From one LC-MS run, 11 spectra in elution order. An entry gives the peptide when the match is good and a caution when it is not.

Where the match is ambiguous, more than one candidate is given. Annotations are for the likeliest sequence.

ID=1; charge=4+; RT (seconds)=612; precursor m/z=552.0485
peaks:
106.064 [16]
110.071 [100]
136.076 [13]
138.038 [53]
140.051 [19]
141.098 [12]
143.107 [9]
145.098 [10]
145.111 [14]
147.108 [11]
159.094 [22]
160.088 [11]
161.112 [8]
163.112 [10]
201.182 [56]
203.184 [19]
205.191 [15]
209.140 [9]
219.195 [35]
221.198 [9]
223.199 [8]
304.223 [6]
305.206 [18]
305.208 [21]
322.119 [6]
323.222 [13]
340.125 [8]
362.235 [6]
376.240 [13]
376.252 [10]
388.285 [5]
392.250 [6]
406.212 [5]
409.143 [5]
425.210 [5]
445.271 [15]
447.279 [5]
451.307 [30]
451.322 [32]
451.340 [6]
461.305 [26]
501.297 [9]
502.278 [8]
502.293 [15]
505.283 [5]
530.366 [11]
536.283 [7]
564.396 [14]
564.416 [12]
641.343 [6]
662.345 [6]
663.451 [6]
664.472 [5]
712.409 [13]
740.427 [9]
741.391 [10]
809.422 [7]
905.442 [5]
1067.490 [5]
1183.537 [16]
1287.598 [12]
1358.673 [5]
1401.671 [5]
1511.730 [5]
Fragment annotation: nothing assigned
Match: not identified

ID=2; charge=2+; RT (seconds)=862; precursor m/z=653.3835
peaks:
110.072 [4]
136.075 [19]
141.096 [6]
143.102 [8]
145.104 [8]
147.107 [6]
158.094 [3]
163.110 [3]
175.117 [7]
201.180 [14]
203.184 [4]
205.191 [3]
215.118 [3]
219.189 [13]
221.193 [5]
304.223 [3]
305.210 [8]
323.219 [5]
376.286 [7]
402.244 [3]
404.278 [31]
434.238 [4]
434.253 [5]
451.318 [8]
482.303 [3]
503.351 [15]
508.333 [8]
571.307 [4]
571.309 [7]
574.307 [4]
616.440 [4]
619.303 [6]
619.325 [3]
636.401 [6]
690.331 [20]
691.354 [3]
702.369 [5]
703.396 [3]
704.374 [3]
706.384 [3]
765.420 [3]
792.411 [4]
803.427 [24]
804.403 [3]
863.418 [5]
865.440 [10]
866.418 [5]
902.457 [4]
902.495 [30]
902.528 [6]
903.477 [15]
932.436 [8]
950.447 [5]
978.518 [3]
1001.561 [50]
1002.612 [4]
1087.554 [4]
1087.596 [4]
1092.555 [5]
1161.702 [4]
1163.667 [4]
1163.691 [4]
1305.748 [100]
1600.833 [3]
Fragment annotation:
ion	m/z
y1 +R	175.12
y7	619.30
y8 +A	690.33
y9 +I	803.43
y10 +V	902.50
b1 +[iTRAQ8plex]-V	404.28
b2 +V	503.35
b3 +I	616.44
y1-NH3	158.09
y2-NH3	215.12
a1	376.29
Match: [iTRAQ8plex]-VVIAGGAMAGR - 75%

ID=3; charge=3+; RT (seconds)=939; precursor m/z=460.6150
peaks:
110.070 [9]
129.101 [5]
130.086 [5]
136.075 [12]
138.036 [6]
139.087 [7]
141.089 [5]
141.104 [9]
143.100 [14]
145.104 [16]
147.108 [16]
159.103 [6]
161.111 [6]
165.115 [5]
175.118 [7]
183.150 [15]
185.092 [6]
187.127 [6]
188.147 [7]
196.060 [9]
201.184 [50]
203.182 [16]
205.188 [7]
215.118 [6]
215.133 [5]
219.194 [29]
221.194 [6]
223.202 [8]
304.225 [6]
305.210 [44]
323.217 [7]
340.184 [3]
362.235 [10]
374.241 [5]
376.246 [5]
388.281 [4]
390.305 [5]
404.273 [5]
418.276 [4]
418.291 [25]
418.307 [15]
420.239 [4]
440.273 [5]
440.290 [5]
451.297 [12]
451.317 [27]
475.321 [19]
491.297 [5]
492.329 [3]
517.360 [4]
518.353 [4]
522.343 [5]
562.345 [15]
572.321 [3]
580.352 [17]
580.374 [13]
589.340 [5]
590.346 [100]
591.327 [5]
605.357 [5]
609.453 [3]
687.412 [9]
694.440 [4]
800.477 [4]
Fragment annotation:
ion	m/z
y1 +K[iTRAQ8plex]	451.32
y2 +E	580.35
b1 +[iTRAQ8plex]-I	418.29
b2 +G	475.32
b3 +D	590.35
b5 +PL	800.48
a1	390.31
a3	562.35
int. PLE	340.18
intact tag	305.21
Match: [iTRAQ8plex]-IGDPLEK[iTRAQ8plex] - 65%

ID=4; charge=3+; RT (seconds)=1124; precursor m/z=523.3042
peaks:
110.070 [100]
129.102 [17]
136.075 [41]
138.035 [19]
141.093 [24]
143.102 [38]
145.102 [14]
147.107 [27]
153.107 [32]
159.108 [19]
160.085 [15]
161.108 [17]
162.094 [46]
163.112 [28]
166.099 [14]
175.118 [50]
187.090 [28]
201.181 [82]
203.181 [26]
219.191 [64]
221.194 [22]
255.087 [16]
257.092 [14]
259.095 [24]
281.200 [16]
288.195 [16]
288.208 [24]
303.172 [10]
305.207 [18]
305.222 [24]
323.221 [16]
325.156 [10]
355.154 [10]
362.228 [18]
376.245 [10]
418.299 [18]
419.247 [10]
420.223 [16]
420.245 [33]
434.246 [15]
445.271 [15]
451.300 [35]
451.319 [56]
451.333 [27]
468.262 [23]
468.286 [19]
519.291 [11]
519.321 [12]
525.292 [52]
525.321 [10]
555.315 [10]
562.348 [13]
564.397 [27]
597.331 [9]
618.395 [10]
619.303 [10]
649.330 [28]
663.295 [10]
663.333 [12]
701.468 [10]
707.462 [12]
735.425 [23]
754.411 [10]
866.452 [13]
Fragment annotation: nothing assigned
Match: not identified

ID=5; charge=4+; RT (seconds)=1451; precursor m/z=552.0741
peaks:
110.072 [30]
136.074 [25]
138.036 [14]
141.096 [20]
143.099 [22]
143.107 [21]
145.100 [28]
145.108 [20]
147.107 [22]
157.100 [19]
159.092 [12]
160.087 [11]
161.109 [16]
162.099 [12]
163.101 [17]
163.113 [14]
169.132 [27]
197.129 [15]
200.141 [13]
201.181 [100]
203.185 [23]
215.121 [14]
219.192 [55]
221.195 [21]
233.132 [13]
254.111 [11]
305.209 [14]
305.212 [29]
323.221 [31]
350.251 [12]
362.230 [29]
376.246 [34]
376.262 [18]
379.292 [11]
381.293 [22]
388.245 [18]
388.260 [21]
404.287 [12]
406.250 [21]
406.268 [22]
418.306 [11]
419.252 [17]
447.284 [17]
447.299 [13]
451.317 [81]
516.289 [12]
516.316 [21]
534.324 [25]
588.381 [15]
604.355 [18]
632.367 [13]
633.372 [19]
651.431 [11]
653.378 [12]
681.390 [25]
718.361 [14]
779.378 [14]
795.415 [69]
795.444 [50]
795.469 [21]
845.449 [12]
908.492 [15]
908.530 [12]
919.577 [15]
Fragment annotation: nothing assigned
Match: no peptide assigned

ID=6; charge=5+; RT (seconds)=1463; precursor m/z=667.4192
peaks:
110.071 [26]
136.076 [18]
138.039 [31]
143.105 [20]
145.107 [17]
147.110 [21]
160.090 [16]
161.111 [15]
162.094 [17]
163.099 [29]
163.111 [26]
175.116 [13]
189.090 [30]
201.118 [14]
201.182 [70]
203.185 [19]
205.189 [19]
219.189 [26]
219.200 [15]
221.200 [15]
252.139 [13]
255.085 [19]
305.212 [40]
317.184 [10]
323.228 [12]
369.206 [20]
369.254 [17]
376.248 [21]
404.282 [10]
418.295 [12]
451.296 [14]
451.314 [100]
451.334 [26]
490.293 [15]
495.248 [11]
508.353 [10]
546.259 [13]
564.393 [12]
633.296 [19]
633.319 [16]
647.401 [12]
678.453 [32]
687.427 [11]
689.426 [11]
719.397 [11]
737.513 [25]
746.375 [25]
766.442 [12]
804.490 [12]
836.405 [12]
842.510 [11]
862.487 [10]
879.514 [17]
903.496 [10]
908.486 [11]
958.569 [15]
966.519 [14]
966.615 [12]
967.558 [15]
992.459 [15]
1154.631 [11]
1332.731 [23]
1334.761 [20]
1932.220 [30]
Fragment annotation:
ion	m/z
y1 +K[iTRAQ8plex]	451.31
y2 +I	564.39
y3 +N	678.45
b1 +[iTRAQ8plex]-K[iTRAQ8plex]	737.51
b1(2+)	369.25
b10	1932.22
b10(2+)	966.62
intact tag	305.21
Match: [iTRAQ8plex]-K[iTRAQ8plex]PPVGQGLNK[iTRAQ8plex]PAEVTLLNIK[iTRAQ8plex] - 70%

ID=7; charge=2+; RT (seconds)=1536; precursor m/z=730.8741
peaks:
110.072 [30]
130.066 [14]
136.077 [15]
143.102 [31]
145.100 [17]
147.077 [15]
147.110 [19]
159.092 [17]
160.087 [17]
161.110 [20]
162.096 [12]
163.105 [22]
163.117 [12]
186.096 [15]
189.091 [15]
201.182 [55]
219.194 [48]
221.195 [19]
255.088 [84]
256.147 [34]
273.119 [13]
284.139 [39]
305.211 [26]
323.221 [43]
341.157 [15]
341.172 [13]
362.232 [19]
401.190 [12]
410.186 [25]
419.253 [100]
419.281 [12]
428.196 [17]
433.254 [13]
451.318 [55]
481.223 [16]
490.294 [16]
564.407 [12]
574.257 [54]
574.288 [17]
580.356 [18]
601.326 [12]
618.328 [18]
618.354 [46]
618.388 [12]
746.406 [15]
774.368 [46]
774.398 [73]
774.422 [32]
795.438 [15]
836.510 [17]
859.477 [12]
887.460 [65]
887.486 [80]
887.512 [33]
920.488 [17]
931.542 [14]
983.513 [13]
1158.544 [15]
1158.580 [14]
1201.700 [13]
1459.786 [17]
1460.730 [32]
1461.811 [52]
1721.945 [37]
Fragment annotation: nothing assigned
Match: no peptide assigned

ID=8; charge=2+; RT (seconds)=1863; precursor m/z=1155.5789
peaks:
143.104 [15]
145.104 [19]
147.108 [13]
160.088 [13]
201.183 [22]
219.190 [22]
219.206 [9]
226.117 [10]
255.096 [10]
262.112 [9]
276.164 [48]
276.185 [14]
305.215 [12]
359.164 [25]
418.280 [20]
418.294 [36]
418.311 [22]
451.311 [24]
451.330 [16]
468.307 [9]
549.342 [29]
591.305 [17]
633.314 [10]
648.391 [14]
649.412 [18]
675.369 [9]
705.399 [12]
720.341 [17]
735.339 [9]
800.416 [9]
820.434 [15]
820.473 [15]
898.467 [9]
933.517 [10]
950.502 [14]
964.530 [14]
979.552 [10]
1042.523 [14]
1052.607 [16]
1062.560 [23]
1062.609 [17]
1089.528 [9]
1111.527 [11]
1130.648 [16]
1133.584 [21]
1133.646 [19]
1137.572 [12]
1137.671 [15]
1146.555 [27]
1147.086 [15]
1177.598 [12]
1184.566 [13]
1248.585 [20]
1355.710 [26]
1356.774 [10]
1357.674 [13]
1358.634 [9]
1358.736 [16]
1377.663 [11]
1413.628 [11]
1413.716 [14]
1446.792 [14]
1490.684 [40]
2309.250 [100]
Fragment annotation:
ion	m/z
y2 +TR	276.16
y5 +LSD	591.31
y6 +E	720.34
y12	1248.59
y14 +LE	1490.68
b1 +[iTRAQ8plex]-L	418.29
b2 +M	549.34
b3 +V	648.39
b5 +GD	820.43
b6 +L	933.52
b7 +E	1062.56
p-H2O(2+)	1146.56
Match: [iTRAQ8plex]-LMVGDLEAPASSDELSDTR - 90%

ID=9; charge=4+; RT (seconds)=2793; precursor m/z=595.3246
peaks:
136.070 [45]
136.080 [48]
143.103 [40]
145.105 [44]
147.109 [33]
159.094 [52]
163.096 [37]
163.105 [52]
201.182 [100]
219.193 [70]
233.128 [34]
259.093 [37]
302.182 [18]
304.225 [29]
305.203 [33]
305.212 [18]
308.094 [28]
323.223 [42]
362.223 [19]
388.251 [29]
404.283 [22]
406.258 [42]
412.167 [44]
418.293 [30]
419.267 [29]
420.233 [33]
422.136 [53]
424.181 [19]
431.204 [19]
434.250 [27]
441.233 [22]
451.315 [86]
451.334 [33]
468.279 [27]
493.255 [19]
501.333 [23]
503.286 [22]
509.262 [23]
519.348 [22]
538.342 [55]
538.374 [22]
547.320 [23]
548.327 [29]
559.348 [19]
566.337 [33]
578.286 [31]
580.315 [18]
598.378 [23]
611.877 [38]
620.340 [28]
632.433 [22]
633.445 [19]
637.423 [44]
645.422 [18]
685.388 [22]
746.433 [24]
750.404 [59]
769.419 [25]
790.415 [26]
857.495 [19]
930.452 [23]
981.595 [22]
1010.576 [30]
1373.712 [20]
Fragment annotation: nothing assigned
Match: no confident match

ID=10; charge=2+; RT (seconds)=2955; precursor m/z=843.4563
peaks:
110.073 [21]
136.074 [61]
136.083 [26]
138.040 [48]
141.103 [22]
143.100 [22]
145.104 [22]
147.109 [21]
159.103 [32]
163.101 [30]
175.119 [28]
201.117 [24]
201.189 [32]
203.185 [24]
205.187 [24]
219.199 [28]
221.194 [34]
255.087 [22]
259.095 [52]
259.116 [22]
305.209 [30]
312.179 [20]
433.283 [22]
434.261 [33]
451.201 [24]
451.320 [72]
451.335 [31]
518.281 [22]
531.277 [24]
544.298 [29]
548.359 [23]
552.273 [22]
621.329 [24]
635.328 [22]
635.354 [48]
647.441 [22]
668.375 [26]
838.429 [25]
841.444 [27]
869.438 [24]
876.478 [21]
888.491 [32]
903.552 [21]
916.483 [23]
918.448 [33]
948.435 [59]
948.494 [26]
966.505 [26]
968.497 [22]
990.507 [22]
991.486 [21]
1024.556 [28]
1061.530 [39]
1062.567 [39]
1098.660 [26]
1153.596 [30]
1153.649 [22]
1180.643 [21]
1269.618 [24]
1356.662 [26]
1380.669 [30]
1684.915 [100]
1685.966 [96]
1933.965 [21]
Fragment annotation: nothing assigned
Match: unknown

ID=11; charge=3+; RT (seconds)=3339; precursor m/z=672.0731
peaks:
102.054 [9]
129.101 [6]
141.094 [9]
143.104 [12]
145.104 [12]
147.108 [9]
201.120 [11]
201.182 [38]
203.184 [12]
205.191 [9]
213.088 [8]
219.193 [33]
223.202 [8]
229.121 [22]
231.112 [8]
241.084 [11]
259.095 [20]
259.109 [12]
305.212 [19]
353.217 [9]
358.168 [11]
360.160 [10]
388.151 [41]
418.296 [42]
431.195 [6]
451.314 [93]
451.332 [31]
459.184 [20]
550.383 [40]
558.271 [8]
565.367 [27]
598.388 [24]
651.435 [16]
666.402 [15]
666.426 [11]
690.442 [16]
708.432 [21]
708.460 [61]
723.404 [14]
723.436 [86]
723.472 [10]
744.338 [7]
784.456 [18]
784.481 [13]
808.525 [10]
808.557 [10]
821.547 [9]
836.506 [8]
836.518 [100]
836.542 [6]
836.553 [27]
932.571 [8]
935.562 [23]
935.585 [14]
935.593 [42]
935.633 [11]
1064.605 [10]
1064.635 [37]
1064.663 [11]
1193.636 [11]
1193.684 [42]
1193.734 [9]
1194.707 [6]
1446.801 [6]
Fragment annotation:
ion	m/z
y1 +K[iTRAQ8plex]	451.31
y3 +TR	708.46
y4 +L	821.55
b1 +[iTRAQ8plex]-L	418.30
b5	935.59
b6 +E	1064.64
b7 +E	1193.68
y5-H2O	932.57
p-NH3(3+)	666.40
immonium E	102.05
intact tag	305.21
Match: [iTRAQ8plex]-LLYQLEELTRK[iTRAQ8plex] - 60%

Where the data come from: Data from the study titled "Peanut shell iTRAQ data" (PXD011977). Sample species: Arachis hypogaea. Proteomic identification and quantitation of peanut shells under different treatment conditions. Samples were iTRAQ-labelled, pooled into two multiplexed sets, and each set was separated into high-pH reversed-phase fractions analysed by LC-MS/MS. Conditions of this sample: run type: fraction series; material: shell; extract: high-pH reversed-phase peptide fraction; itraq channels: mixed treatment conditions. The digestion used trypsin. The instrument used was TripleTOF 5600.